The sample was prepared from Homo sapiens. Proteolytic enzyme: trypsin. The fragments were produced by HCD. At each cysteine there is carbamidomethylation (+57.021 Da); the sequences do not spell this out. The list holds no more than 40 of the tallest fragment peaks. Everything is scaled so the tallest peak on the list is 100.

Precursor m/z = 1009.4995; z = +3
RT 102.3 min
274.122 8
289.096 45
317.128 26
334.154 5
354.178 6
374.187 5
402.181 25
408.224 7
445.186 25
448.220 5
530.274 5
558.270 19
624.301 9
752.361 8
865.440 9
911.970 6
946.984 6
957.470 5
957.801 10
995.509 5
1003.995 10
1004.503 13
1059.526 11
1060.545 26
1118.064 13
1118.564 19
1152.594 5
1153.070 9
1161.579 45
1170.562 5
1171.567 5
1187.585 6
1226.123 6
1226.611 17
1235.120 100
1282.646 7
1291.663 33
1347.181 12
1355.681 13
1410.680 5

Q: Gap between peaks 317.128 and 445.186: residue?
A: The difference is 128.058, which corresponds to glutamine (Q), residue mass 128.059.

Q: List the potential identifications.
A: (carb)-LCQIFSDLNATYRTIQGHLQSENFK
Conf.: confident, 99%

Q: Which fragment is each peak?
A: 1235.120 y21(2+); 289.096 CQ internal; 1161.579 y20(2+); 1291.663 y22(2+); 317.128 b2; 1060.545 y18(2+); 445.186 b3; 402.181 CQI internal; 558.270 b4; 1118.564 y19(2+) M+1; 1226.611 y21-NH3(2+); 1004.503 y17(2+) M+1; 1355.681 y23(2+); 1118.064 y19(2+); 1347.181 y23-NH3(2+); 1059.526 y9; 957.801 y24(3+) M+1; 1003.995 y17(2+); 865.440 y7; 1153.070 y20-NH3(2+); 624.301 y5; 752.361 y6; 1282.646 y11-H2O; 408.224 y3; 1226.123 y21-H2O(2+); 946.984 y16(2+); 1187.585 y10; 1171.567 y10-NH3 M+1; 1170.562 y10-NH3; 957.470 y24(3+); 530.274 a4